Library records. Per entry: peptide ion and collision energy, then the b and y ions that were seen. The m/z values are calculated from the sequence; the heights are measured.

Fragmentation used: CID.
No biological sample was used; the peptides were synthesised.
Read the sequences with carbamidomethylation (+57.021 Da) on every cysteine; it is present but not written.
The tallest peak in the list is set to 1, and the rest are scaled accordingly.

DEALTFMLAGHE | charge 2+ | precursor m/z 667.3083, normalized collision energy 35
- 245.077 Th, 0.240 b(2)
- 285.119 Th, 0.100 y(2)
- 316.114 Th, 0.440 b(3)
- 342.141 Th, 0.390 y(3)
- 402.689 Th, 0.020 y(7)(2+)
- 413.178 Th, 0.530 y(4)
- 429.198 Th, 0.260 b(4)
- 453.213 Th, 0.010 y(8)(2+)
- 509.755 Th, 0.040 y(9)(2+)
- 526.262 Th, 0.330 y(5)
- 530.246 Th, 0.300 b(5)
- 545.273 Th, 0.090 y(10)(2+)
- 593.782 Th, 0.490 b(11)(2+)
- 609.795 Th, 0.210 y(11)(2+)
- 657.302 Th, 0.370 y(6)
- 677.314 Th, 0.080 b(6)
- 804.371 Th, 0.580 y(7)
- 808.355 Th, 0.220 b(7)
- 905.419 Th, 1.000 y(8)
- 921.439 Th, 0.440 b(8)
- 992.476 Th, 0.490 b(9)
- 1018.503 Th, 0.230 y(9)
- 1049.497 Th, 0.080 b(10)
- 1089.540 Th, 0.240 y(10)
- 1186.556 Th, 0.180 b(11)

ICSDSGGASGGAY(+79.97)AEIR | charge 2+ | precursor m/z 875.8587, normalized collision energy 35
- 274.122 Th, 0.050 b(2)
- 288.203 Th, 0.140 y(2)
- 361.154 Th, 0.020 b(3)
- 417.246 Th, 0.100 y(3)
- 458.700 Th, 0.020 y(8)(2+)
- 476.181 Th, 0.170 b(4)
- 488.283 Th, 0.220 y(4)
- 502.216 Th, 0.050 y(9)(2+)
- 563.213 Th, 0.050 b(5)
- 566.245 Th, 0.010 y(11)(2+)
- 594.756 Th, 0.020 y(12)(2+)
- 620.234 Th, 0.040 b(6)
- 638.272 Th, 0.020 y(13)(2+)
- 677.256 Th, 0.070 b(7)
- 695.785 Th, 0.040 y(14)(2+)
- 731.312 Th, 0.420 y(5)
- 739.301 Th, 0.150 y(15)(2+)
- 748.293 Th, 0.330 b(8)
- 802.349 Th, 0.220 y(6)
- 819.317 Th, 0.210 y(16)(2+)
- 835.325 Th, 0.270 b(9)
- 859.371 Th, 0.460 y(7)
- 892.346 Th, 0.050 b(10)
- 916.392 Th, 0.810 y(8)
- 949.368 Th, 0.060 b(11)
- 1003.424 Th, 1.000 y(9)
- 1020.405 Th, 0.130 b(12)
- 1074.462 Th, 0.240 y(10)
- 1131.483 Th, 0.300 y(11)
- 1188.505 Th, 0.380 y(12)
- 1263.435 Th, 0.190 b(13)
- 1275.536 Th, 0.340 y(13)
- 1334.472 Th, 0.030 b(14)
- 1390.563 Th, 0.170 y(14)
- 1463.515 Th, 0.120 b(15)
- 1477.595 Th, 0.340 y(15)
- 1576.599 Th, 0.090 b(16)

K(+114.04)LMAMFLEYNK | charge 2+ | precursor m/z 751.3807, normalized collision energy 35
- 261.156 Th, 0.030 y(2)
- 345.177 Th, 0.020 b(5)(2+)
- 356.229 Th, 0.240 b(2)
- 407.211 Th, 0.040 y(6)(2+)
- 418.712 Th, 0.010 b(6)(2+)
- 424.219 Th, 0.190 y(3)
- 472.731 Th, 0.010 y(7)(2+)
- 487.270 Th, 0.310 b(3)
- 508.250 Th, 0.020 y(8)(2+)
- 539.775 Th, 0.040 b(8)(2+)
- 553.262 Th, 0.190 y(4)
- 558.307 Th, 0.170 b(4)
- 573.770 Th, 0.030 y(9)(2+)
- 621.307 Th, 0.050 b(9)(2+)
- 630.312 Th, 0.050 y(10)(2+)
- 666.346 Th, 0.190 y(5)
- 678.328 Th, 0.050 b(10)(2+)
- 689.347 Th, 0.290 b(5)
- 813.414 Th, 0.360 y(6)
- 836.416 Th, 0.100 b(6)
- 944.455 Th, 0.320 y(7)
- 949.500 Th, 0.210 b(7)
- 1015.492 Th, 0.570 y(8)
- 1078.542 Th, 0.220 b(8)
- 1146.532 Th, 1.000 y(9)
- 1241.606 Th, 0.090 b(9)
- 1259.616 Th, 0.060 y(10)
- 1355.649 Th, 0.080 b(10)

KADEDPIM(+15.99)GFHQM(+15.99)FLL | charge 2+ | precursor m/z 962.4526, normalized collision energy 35
- 315.166 Th, 0.042 b(3)
- 444.209 Th, 0.021 b(4)
- 559.236 Th, 0.583 b(5)
- 560.753 Th, 0.104 b(10)(2+)
- 667.348 Th, 0.042 y(5)
- 693.311 Th, 0.042 b(12)(2+)
- 740.852 Th, 0.042 y(12)(2+)
- 766.829 Th, 0.146 b(13)(2+)
- 769.373 Th, 0.146 b(7)
- 804.407 Th, 0.125 y(6)
- 805.373 Th, 0.042 y(13)(2+)
- 840.363 Th, 0.292 b(14)(2+)
- 896.905 Th, 1.000 b(15)(2+)
- 898.405 Th, 0.271 y(15)(2+)
- 916.408 Th, 0.104 b(8)
- 1008.497 Th, 0.125 y(8)
- 1120.498 Th, 0.146 b(10)
- 1155.533 Th, 0.104 y(9)
- 1257.557 Th, 0.125 b(11)
- 1365.669 Th, 0.625 y(11)
- 1385.615 Th, 0.062 b(12)
- 1480.696 Th, 0.042 y(12)
- 1609.739 Th, 0.062 y(13)

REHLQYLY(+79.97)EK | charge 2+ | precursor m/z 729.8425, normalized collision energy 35
- 276.155 Th, 0.070 y(2)
- 286.151 Th, 0.300 b(2)
- 332.680 Th, 0.080 b(5)(2+)
- 398.170 Th, 0.020 y(5)(2+)
- 414.212 Th, 0.250 b(6)(2+)
- 423.210 Th, 0.160 b(3)
- 462.199 Th, 0.050 y(6)(2+)
- 470.754 Th, 0.480 b(7)(2+)
- 518.741 Th, 0.050 y(7)(2+)
- 519.185 Th, 0.690 y(3)
- 536.294 Th, 0.410 b(4)
- 587.271 Th, 0.050 y(8)(2+)
- 592.268 Th, 0.670 b(8)(2+)
- 632.269 Th, 0.440 y(4)
- 656.790 Th, 0.400 b(9)(2+)
- 664.353 Th, 0.820 b(5)
- 795.332 Th, 0.490 y(5)
- 827.416 Th, 0.720 b(6)
- 923.391 Th, 0.150 y(6)
- 940.500 Th, 1.000 b(7)
- 1036.475 Th, 0.220 y(7)
- 1173.534 Th, 0.320 y(8)
- 1183.530 Th, 0.390 b(8)
- 1302.577 Th, 0.050 y(9)
- 1312.572 Th, 0.370 b(9)

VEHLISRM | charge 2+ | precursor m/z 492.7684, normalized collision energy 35
- 229.118 Th, 0.030 b(2)
- 306.159 Th, 0.030 y(2)
- 366.177 Th, 0.180 b(3)
- 378.713 Th, 1.000 y(6)(2+)
- 393.191 Th, 0.140 y(3)
- 418.243 Th, 0.240 b(7)(2+)
- 443.234 Th, 0.050 y(7)(2+)
- 479.261 Th, 0.110 b(4)
- 506.276 Th, 0.340 y(4)
- 592.345 Th, 0.060 b(5)
- 619.360 Th, 0.280 y(5)
- 679.377 Th, 0.010 b(6)
- 756.419 Th, 0.100 y(6)

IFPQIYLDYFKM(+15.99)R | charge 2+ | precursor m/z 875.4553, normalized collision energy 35
- 486.271 Th, 0.010 b(4)
- 597.318 Th, 0.020 y(4)
- 599.355 Th, 0.020 b(5)
- 632.823 Th, 0.010 y(9)(2+)
- 696.853 Th, 0.030 y(10)(2+)
- 745.379 Th, 1.000 y(11)(2+)
- 760.381 Th, 0.070 y(5)
- 762.419 Th, 0.030 b(6)
- 818.913 Th, 0.050 y(12)(2+)
- 988.492 Th, 0.050 y(7)
- 990.529 Th, 0.020 b(8)
- 1151.555 Th, 0.120 y(8)
- 1153.593 Th, 0.010 b(9)
- 1264.639 Th, 0.050 y(9)
- 1489.751 Th, 0.040 y(11)

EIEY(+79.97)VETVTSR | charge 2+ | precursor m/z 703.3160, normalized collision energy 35
- 262.151 Th, 0.100 y(2)
- 346.682 Th, 0.030 y(6)(2+)
- 363.199 Th, 1.000 y(3)
- 372.177 Th, 0.030 b(3)
- 396.217 Th, 0.010 y(7)(2+)
- 462.267 Th, 0.280 y(4)
- 517.731 Th, 0.020 y(8)(2+)
- 563.315 Th, 0.350 y(5)
- 582.253 Th, 0.540 y(9)(2+)
- 615.206 Th, 0.080 b(4)
- 638.795 Th, 0.050 y(10)(2+)
- 692.357 Th, 0.370 y(6)
- 714.275 Th, 0.040 b(5)
- 791.426 Th, 0.310 y(7)
- 843.317 Th, 0.080 b(6)
- 944.365 Th, 0.050 b(7)
- 1034.455 Th, 0.190 y(8)
- 1043.433 Th, 0.140 b(8)
- 1144.481 Th, 0.030 b(9)
- 1163.498 Th, 0.110 y(9)
- 1231.513 Th, 0.040 b(10)
- 1276.582 Th, 0.050 y(10)

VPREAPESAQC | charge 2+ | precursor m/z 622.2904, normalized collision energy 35
- 179.048 Th, 0.155 y(1)
- 277.158 Th, 0.017 b(5)(2+)
- 307.107 Th, 0.276 y(2)
- 353.230 Th, 0.138 b(3)
- 378.144 Th, 0.086 y(3)
- 390.206 Th, 0.052 b(7)(2+)
- 433.722 Th, 0.069 b(8)(2+)
- 465.176 Th, 0.190 y(4)
- 469.241 Th, 0.121 b(9)(2+)
- 482.272 Th, 0.034 b(4)
- 524.230 Th, 0.155 y(9)(2+)
- 533.270 Th, 0.896 b(10)(2+)
- 553.309 Th, 1.000 b(5)
- 572.756 Th, 0.345 y(10)(2+)
- 594.219 Th, 0.103 y(5)
- 650.362 Th, 0.052 b(6)
- 691.272 Th, 0.828 y(6)
- 762.309 Th, 0.241 y(7)
- 779.405 Th, 0.621 b(7)
- 866.437 Th, 0.293 b(8)
- 891.351 Th, 0.052 y(8)
- 937.474 Th, 0.845 b(9)
- 1047.452 Th, 0.034 y(9)
- 1065.532 Th, 0.931 b(10)

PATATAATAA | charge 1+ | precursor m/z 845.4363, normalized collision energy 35
- 270.145 Th, 0.028 b(3)
- 341.182 Th, 0.083 b(4)
- 442.230 Th, 0.139 b(5)
- 505.262 Th, 0.083 y(6)
- 513.267 Th, 0.361 b(6)
- 584.304 Th, 0.528 b(7)
- 685.352 Th, 0.556 b(8)
- 756.389 Th, 1.000 b(9)

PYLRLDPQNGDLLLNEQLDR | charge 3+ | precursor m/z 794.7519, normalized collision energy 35
- 261.123 Th, 0.020 b(2)
- 290.146 Th, 0.030 y(2)
- 374.207 Th, 0.010 b(3)
- 387.691 Th, 0.020 y(6)(2+)
- 403.230 Th, 0.040 y(3)
- 444.233 Th, 0.020 y(7)(2+)
- 492.269 Th, 0.030 b(8)(2+)
- 500.775 Th, 0.020 y(8)(2+)
- 530.309 Th, 0.040 b(4)
- 531.289 Th, 0.110 y(4)
- 549.291 Th, 0.030 b(9)(2+)
- 557.317 Th, 0.010 y(9)(2+)
- 577.801 Th, 0.040 b(10)(2+)
- 614.830 Th, 0.020 y(10)(2+)
- 635.315 Th, 0.310 b(11)(2+)
- 643.393 Th, 0.090 b(5)
- 660.331 Th, 0.130 y(5)
- 691.857 Th, 0.510 b(12)(2+)
- 700.362 Th, 0.080 y(12)(2+)
- 748.399 Th, 0.650 b(13)(2+)
- 758.420 Th, 0.350 b(6)
- 764.392 Th, 0.040 y(13)(2+)
- 774.374 Th, 1.000 y(6)
- 804.941 Th, 0.120 b(14)(2+)
- 812.918 Th, 0.250 y(14)(2+)
- 855.472 Th, 0.020 b(7)
- 861.962 Th, 0.200 b(15)(2+)
- 870.432 Th, 0.070 y(15)(2+)
- 887.458 Th, 0.500 y(7)
- 926.484 Th, 0.180 b(16)(2+)
- 983.531 Th, 0.070 b(8)
- 990.513 Th, 0.100 b(17)(2+)
- 1000.542 Th, 0.180 y(8)
- 1005.024 Th, 0.010 y(17)(2+)
- 1047.055 Th, 0.120 b(18)(2+)
- 1061.566 Th, 0.030 y(18)(2+)
- 1097.574 Th, 0.030 b(9)
- 1104.568 Th, 0.080 b(19)(2+)
- 1113.626 Th, 0.110 y(9)
- 1154.595 Th, 0.020 b(10)
- 1269.622 Th, 0.020 b(11)
- 1285.675 Th, 0.020 y(11)
- 1382.706 Th, 0.040 b(12)
- 1399.718 Th, 0.020 y(12)
- 1495.790 Th, 0.020 b(13)

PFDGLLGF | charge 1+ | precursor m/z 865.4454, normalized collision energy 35
- 336.192 Th, 0.030 y(3)
- 360.155 Th, 0.620 b(3)
- 417.177 Th, 0.150 b(4)
- 449.276 Th, 0.180 y(4)
- 506.297 Th, 0.030 y(5)
- 530.261 Th, 0.590 b(5)
- 621.324 Th, 0.060 y(6)
- 643.345 Th, 0.970 b(6)
- 700.366 Th, 1.000 b(7)
- 768.393 Th, 0.080 y(7)